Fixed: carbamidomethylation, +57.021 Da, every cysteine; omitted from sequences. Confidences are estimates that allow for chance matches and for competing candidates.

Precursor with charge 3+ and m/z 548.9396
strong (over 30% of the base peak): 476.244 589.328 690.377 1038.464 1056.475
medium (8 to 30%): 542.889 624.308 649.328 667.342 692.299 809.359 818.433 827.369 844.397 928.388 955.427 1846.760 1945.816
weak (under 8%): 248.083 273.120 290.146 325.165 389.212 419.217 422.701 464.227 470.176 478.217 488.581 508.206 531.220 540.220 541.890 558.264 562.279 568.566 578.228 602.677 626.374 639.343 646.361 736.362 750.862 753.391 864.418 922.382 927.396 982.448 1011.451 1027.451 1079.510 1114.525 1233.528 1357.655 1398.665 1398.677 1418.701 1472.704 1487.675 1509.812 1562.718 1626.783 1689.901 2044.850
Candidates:
1. VELHSTCQTISVDR, 99%
Modifications: only the fixed ones
Molecular formula: C67H113N21O25S
Monoisotopic mass: 1643.7937 Da
Precursor mass error: +2.0 ppm
Bonds covered: 8 of 13
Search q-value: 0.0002
Protein: Transcription elongation factor SPT5 (Supt5h, O55201)
Residues: 728-741
Species: Mus musculus
Measured neutral mass: 1643.797 Da
Order not shown by the fragments: V1-S5, D13-R14
Fragment ions: y2-NH3 = 273.120; y2 = 290.146; b6-H2O 2+ = 325.165; y3 = 389.212; y4 = 476.244; b8 2+ = 478.217; y5 = 589.328; a6 = 639.343; b6-H2O = 649.328; b6 = 667.342; y6 = 690.377; b7-H2O = 809.359; y7 = 818.433; b7 = 827.369; b8 = 955.427; b9-H2O = 1038.464; b9 = 1056.475; y9 = 1079.510; y12-H2O = 1398.677

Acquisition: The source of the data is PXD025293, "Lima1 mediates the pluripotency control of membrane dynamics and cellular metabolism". Sample: Mus musculus. enzyme=trypsin. These spectra were measured on timsTOF Pro. Fragment m/z values are singly charged equivalents where a charge could be assigned, and as recorded otherwise.